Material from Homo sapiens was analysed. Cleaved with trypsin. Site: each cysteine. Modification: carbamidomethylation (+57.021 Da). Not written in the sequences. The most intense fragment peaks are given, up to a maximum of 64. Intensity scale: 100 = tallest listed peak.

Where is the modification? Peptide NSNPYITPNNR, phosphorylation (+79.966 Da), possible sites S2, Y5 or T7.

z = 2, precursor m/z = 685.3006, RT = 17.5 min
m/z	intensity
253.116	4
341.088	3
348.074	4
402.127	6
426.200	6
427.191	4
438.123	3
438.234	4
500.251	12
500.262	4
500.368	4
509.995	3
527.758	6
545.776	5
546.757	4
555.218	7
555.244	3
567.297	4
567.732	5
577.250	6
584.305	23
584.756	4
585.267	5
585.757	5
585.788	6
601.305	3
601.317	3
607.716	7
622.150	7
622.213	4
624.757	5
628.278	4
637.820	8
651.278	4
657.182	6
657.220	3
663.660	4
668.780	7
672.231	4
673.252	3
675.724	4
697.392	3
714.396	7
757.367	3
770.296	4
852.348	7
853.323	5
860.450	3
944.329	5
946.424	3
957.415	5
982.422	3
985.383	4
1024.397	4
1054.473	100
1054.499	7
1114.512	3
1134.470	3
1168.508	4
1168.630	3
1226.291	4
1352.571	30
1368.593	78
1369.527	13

The ion evidence from y5 at 601.305 and y6 at 714.396 matches a modified Y5 and not a modification on T7. Y5 accounts for y7 at 957.415, y8 at 1054.473 and y9 at 1168.508, which S2 cannot do. The position is Y5, as in NSNPY(+79.97)ITPNNR.

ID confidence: 0.99
Fragment assignments:
500.262 → y4
601.305 → y5
714.396 → y6
957.415 → y7
1054.473 → y8
1168.508 → y9
584.756 → y9^2+
628.278 → y10^2+
853.323 → b7-NH3
427.191 → internal TPNN
555.218 → internal PY(+79.97)IT